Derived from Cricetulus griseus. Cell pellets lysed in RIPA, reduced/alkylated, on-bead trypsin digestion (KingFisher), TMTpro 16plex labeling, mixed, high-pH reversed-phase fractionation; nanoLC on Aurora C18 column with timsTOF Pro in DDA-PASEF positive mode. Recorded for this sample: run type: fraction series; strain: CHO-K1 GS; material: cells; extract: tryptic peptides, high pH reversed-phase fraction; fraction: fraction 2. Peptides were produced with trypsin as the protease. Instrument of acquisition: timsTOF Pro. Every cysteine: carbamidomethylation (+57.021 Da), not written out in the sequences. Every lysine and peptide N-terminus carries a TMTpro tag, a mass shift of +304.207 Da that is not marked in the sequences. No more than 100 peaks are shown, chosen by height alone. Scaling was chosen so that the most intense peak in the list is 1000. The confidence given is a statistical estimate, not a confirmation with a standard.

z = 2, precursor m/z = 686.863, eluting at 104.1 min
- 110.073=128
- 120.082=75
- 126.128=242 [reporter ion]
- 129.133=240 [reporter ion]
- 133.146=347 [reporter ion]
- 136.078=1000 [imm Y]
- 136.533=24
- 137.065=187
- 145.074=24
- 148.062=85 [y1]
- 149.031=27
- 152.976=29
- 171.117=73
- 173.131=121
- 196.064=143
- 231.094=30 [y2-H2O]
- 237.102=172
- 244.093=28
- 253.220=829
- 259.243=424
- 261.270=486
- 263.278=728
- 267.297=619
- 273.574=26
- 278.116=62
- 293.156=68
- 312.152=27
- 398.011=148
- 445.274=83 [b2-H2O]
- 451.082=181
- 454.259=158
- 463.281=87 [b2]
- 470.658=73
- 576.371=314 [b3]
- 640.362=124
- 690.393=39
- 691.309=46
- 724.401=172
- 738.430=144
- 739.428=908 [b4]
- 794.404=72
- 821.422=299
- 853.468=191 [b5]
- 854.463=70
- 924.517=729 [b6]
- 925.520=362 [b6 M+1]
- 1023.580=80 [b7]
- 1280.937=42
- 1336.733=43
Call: ASLYNAVTTE (prob. 0.99)
Calculated monoisotopic mass: 1371.7207 Da
Share of listed intensity explained: 44%
Cleavages seen: 7 of 9
Precursor neutral mass: 1371.711 Da
Order taken from the database: A1-S2